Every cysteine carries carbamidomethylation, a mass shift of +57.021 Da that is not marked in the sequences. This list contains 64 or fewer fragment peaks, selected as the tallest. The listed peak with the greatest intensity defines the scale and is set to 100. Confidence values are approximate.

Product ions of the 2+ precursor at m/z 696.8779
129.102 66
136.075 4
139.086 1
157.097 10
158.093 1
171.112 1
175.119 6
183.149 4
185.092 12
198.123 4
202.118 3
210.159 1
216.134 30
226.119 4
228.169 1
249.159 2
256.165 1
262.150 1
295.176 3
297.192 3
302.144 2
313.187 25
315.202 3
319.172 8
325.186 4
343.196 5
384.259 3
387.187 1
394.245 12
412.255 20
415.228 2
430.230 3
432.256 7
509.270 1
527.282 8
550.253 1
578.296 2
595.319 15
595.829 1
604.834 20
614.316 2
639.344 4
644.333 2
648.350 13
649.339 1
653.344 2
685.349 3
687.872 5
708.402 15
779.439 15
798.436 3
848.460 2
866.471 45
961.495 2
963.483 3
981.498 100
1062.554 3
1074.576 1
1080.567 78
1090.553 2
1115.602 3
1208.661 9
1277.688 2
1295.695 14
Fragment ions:
- Y immonium, 136.075
- a2, 157.097
- y1-17, 158.093
- internal LG, 171.112
- y1, 175.119
- b2, 185.092
- internal SK-18, 198.123
- internal SK, 216.134
- internal KV, 228.169
- y2, 262.150
- b3-18, 295.176
- internal SKV-18, 297.192
- y3-17, 302.144
- b3, 313.187
- internal SKV, 315.202
- y3, 319.172
- internal KVD, 343.196
- a4, 384.259
- internal DSAL, 387.187
- b4-18, 394.245
- b4, 412.255
- y4-17, 415.228
- internal SKVD, 430.230
- y4, 432.256
- b5-18, 509.270
- b5, 527.282
- y5-17, 578.296
- y5, 595.319
- y11-18^2+, 595.829
- y11^2+, 604.834
- b6, 614.316
- y12-18^2+, 639.344
- y12^2+, 648.350
- b7, 685.349
- precursor-18^2+, 687.872
- y6, 708.402
- y7, 779.439
- b8, 798.436
- y8-18, 848.460
- y8, 866.471
- b9, 961.495
- y9-18, 963.483
- y9, 981.498
- y10-18, 1062.554
- b10, 1074.576
- y10, 1080.567
- y11, 1208.661
- y12-18, 1277.688
- y12, 1295.695
Candidates, best first:
1. PSKVDSALYLGSR	99%
Monoisotopic mass: 1391.7409 Da | Precursor error: +0.3 ppm | Intensity explained: 84% | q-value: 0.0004 | Precursor neutral mass: 1391.741 Da | Termini: one end was not made by the enzyme

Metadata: Proteins were digested with trypsin. Data were collected on Orbitrap Exploris 480.